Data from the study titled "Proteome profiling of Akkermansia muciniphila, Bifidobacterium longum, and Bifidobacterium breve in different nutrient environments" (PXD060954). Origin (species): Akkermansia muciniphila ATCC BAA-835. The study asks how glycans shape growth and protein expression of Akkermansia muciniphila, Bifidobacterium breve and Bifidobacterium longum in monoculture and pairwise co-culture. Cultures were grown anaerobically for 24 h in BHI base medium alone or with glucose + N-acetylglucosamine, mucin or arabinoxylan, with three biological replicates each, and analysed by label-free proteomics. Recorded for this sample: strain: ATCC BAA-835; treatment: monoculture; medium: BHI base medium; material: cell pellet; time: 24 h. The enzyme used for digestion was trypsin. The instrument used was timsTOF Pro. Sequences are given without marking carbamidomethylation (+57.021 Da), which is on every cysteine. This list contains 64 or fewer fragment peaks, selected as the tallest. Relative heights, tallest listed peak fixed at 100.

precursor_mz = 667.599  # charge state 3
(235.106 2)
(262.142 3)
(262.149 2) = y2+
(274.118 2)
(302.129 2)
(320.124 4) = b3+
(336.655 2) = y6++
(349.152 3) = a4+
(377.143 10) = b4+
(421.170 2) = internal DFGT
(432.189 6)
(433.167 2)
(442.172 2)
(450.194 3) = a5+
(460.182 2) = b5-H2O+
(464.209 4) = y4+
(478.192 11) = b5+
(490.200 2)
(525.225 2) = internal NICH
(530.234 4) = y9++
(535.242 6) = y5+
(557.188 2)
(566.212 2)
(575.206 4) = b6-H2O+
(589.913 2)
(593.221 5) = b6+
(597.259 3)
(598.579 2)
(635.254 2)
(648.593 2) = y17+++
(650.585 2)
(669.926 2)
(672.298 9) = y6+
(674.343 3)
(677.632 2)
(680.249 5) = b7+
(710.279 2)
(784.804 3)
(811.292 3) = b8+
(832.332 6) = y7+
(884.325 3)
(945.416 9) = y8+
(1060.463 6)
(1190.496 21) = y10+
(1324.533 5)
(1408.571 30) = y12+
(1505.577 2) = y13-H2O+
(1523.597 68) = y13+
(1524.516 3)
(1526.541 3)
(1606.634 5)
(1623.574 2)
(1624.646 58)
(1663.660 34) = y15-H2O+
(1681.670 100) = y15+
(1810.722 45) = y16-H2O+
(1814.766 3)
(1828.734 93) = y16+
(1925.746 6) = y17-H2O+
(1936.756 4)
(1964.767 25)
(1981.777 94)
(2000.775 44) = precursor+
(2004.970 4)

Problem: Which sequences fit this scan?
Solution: GDFGTDSMMNICHASDSR
Posterior probability: 0.99
Other candidates: n/a